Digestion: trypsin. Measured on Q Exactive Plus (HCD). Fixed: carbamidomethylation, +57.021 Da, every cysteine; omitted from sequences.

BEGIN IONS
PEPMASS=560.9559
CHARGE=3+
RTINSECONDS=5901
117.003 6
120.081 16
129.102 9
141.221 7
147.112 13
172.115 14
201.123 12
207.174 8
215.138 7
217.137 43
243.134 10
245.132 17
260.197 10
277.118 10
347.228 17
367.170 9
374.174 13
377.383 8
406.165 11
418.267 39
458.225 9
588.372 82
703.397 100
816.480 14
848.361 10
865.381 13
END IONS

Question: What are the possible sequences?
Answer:
1. MLEFETNIDGLASIK	almost certain

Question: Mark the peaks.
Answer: y(1) +K = 147.112, y(2) +I = 260.197, y(3) +S = 347.228, y(4) +A = 418.267, y(6) +GL = 588.372, y(7) +D = 703.397, y(8) +I = 816.480, b(2) +ML = 245.132, b(3) +E = 374.174, b(7) = 865.381, y(1)-H2O = 129.102, y(4)-NH3^2 = 201.123, b(7)-NH3 = 848.361, a(2) = 217.137, LE-CO internal = 215.138, LE internal = 243.134, EF internal = 277.118, ETNI internal = 458.225, Imm-F = 120.081

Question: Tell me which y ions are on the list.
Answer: y1, y2, y3, y4, y6, y7 and y8.